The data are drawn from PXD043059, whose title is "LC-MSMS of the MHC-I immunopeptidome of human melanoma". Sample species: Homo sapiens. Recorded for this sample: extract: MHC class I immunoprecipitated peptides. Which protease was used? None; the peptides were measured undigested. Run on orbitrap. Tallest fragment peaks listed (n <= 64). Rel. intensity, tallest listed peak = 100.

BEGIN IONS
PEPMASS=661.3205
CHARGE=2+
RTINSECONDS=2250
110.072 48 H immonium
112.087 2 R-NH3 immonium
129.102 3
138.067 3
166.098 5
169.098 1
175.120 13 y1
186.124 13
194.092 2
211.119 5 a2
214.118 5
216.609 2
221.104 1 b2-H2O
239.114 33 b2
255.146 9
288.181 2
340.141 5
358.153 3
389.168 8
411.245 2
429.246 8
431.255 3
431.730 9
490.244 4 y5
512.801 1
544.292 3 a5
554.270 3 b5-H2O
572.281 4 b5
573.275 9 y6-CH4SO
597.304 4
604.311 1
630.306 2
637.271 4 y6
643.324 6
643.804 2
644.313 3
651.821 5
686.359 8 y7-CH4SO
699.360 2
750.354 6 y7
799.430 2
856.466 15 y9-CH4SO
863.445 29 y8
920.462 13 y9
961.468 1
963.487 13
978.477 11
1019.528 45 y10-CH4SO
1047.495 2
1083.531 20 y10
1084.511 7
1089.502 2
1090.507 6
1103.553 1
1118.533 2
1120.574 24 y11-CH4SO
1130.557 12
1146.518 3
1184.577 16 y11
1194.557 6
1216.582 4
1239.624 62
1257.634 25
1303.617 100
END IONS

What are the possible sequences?
#1 HTYGLIM(+15.99)GGSNR (confidence 99%)